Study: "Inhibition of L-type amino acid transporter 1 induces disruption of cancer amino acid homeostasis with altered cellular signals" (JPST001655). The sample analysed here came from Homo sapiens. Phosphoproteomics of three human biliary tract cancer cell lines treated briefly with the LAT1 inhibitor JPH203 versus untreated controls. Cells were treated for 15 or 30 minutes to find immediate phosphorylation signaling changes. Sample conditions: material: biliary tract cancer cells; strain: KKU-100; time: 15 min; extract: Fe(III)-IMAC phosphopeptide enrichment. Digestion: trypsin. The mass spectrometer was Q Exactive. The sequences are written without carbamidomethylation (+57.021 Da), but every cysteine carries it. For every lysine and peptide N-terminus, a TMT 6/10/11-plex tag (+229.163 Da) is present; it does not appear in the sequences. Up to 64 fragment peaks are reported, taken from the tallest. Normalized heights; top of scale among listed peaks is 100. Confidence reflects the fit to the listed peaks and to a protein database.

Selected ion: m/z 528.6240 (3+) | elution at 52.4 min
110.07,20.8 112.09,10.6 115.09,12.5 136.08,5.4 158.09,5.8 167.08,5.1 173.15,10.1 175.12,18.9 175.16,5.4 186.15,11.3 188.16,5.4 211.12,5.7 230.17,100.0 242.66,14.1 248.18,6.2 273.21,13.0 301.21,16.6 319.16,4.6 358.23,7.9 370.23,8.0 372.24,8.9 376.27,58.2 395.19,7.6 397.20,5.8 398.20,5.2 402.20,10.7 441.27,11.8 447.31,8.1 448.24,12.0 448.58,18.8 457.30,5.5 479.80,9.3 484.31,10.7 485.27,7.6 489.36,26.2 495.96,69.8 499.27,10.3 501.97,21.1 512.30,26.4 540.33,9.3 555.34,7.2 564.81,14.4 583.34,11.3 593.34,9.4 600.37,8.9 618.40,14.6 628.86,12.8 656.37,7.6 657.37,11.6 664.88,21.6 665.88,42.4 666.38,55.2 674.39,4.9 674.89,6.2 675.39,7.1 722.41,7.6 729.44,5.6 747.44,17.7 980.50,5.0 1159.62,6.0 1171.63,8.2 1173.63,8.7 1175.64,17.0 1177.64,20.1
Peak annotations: y(1) 376.27; y(2) 489.36; y(3) 618.40; y(4) 747.44; b(1) 301.21; b(2) 372.24; y(4)-H2O 729.44; y(9)-H3PO4 2+ 593.34; b(3)-H3PO4 441.27; b(4)-H3PO4 512.30; b(5)-H3PO4 583.34; b(6)-H3PO4 2+ 370.23; b(8)-H3PO4 2+ 499.27; a(1) 273.21; precursor-H3PO4 3+ 495.96; immonium R-NH3 112.09; cleaved tag 230.17
Assignment: AAS(ph)AAREELK, 0.99
PTMs: phosphorylation on S3
Elemental formula: C59[13C]8H117N16[15N]2O23P
Share of listed intensity explained: 43%
Bonds covered: 6 of 9
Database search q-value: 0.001
From protein: Lamin-B2 (LMNB2, Q03252)
Residues: 299-308
Protein's organism: Homo sapiens